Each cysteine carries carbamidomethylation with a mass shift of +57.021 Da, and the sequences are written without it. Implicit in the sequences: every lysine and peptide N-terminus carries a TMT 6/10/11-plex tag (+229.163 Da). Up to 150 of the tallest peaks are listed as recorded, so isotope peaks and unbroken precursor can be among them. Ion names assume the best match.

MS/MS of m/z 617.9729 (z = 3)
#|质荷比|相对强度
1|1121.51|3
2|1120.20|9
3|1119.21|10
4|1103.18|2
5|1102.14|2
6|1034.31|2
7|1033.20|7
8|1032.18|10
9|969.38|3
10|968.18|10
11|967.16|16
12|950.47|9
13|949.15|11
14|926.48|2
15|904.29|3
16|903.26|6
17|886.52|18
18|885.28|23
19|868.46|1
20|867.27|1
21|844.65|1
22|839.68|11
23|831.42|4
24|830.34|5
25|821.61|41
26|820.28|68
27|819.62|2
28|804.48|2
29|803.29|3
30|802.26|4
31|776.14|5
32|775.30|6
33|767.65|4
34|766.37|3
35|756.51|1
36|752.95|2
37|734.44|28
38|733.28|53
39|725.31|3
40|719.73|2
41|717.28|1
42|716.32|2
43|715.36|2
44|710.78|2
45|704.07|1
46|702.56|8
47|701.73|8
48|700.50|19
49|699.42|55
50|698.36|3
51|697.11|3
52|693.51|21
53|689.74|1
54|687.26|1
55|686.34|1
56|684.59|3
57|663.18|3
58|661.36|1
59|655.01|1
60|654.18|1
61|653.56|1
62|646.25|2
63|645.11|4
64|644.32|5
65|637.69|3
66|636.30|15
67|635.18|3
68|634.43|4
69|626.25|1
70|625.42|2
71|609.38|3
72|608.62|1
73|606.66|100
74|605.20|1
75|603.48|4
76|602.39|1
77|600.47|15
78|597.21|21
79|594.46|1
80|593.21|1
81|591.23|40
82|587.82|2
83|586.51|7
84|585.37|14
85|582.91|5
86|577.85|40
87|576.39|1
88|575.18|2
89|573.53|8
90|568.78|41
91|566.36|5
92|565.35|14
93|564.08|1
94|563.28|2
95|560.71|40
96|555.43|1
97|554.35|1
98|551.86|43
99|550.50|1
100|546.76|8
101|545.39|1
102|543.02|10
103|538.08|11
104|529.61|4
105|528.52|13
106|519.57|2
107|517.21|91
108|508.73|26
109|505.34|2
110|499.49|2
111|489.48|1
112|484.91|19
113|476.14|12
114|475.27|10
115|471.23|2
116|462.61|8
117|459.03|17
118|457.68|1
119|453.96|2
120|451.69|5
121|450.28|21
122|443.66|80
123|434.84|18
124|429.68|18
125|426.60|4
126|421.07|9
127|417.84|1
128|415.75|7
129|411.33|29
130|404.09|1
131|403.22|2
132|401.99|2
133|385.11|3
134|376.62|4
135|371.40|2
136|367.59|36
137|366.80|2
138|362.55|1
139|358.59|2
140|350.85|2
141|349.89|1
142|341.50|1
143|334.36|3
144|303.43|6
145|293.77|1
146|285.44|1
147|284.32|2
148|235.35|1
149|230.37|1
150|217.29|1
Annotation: 450.28 (y(3)) | 565.35 (y(4)) | 636.30 (y(5)) | 733.28 (y(6)) | 820.28 (y(7)) | 634.43 (y(10)^2+) | 585.37 (b(4)) | 699.42 (b(5)) | 885.28 (b(6)) | 517.21 (b(7)^2+) | 560.71 (b(8)^2+) | 644.32 (b(10)^2+) | 839.68 (b(13)^2+) | 475.27 (y(8)-H2O^2+) | 566.36 (y(4) isotope) | 586.51 (b(4) isotope) | 700.50 (b(5) isotope) | 734.44 (y(6) isotope)
Possible peptides:
#1 GQLGNWM(ox)SPADFQR (very strong)
Calculated monoisotopic mass: 1850.8937 Da
Mass error: +1.7 ppm
Taxon: Homo sapiens
Order taken from the database: G1-G4, F12-Q13

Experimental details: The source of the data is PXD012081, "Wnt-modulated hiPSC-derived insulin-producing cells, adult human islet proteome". Taxon: Homo sapiens. The sample: run type: fraction series; material: hiPSC-derived pancreatic endocrine cells and adult pancreatic islets (mixed in TMT pool); extract: basic pH reversed-phase peptide fraction. Digestion: trypsin. Which instrument and fragmentation? Orbitrap Fusion and CID. Fragment masses are of low resolution, good to about 0.5 m/z.